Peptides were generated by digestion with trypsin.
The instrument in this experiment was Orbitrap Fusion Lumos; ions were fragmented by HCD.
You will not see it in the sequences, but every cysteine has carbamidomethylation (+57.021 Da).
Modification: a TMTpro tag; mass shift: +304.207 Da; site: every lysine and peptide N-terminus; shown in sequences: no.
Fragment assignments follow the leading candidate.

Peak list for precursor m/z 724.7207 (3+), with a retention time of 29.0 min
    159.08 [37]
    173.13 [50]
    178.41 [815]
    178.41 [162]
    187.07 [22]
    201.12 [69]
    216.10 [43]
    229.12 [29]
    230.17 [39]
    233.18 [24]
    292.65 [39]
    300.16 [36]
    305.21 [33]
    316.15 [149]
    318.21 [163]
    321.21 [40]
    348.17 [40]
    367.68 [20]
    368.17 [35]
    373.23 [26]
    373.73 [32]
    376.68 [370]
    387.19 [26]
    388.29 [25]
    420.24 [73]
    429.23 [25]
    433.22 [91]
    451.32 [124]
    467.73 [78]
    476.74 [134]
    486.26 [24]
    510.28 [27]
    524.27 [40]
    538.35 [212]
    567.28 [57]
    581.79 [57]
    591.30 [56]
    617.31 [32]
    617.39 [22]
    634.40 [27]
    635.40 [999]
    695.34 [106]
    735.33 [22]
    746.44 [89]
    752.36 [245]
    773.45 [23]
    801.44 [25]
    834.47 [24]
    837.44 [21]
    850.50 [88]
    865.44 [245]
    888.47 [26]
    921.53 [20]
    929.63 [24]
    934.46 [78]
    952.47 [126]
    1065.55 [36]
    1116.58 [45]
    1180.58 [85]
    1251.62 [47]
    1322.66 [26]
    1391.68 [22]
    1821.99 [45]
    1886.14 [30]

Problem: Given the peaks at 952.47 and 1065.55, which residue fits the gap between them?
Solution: gap=113.08; residue=leucine or isoleucine (L/I); residue mass=113.08

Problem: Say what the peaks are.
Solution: 451.32: y1, 538.35: y2, 635.40: y3, 318.21: y3^2, 850.50: y5, 921.53: y6, 420.24: b1, 567.28: b2, 695.34: b3, 752.36: b4, 865.44: b5, 952.47: b6, 1065.55: b7, 1180.58: b8, 1251.62: b9, 1322.66: b10, 617.39: y3-H2O, 746.44: y4-NH3, 373.23: y4-H2O^2, 735.33: b4-NH3, 801.44: b5-CH4SO, 888.47: b6-CH4SO, 934.46: b6-H2O, 1116.58: b8-CH4SO, 1391.68: b11-H2O, 837.44: a5, 159.08: int(AS), 173.13: int(LS-CO), 187.07: int(DA), 201.12: int(LS), 216.10: int(SQ), 229.12: int(LD), 300.16: int(LDA), 316.15: int(SLD), 387.19: int(SLDA), 429.23: int(LSLD), 305.21: intact tag

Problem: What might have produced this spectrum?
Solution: DM(+15.99)QGLSLDAASQPSK
Confidence in the match: 0.99

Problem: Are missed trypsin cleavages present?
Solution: None.